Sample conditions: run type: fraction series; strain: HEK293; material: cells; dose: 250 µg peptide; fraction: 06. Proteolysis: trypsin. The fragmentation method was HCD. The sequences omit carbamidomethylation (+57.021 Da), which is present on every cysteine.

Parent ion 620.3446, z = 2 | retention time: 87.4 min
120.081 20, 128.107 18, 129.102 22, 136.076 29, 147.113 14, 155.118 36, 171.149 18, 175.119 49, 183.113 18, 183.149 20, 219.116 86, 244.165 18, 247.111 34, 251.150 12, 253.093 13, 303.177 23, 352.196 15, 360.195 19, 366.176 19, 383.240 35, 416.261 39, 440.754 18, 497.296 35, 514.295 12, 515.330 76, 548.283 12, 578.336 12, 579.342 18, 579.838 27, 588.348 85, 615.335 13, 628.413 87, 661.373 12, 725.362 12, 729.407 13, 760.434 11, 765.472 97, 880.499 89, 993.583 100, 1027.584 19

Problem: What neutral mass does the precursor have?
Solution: From (m/z − 1.00728) × 2 we get 1238.675 Da.

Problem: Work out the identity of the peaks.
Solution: 175.119: y1 +R; 303.177: y2 +Q; 416.261: y3 +I; 515.330: y4 +V; 628.413: y5 +L; 765.472: y6 +H; 383.240: y6++; 880.499: y7 +D; 440.754: y7++; 993.583: y8 +L; 497.296: y8++; 247.111: b2 +M[+15.9949]V; 360.195: b3 +L; 725.362: b6 +DHL; 183.113: b2-CH4SO; 548.283: b5-CH4SO; 760.434: b7-CH4SO; 219.116: a2; 588.348: p-CH4SO++; 251.150: internal HL; 253.093: internal DH; 366.176: internal LDH

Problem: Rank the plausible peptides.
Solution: M[+15.9949]VLDHLVIQR, very high, 99%

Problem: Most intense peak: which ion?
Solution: m/z 993.583, ion y8, the last 8 residues (LDHLVIQR), charge 1+.

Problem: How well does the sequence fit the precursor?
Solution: Referenced to the computed m/z of 620.3475, the error is -4.7 ppm.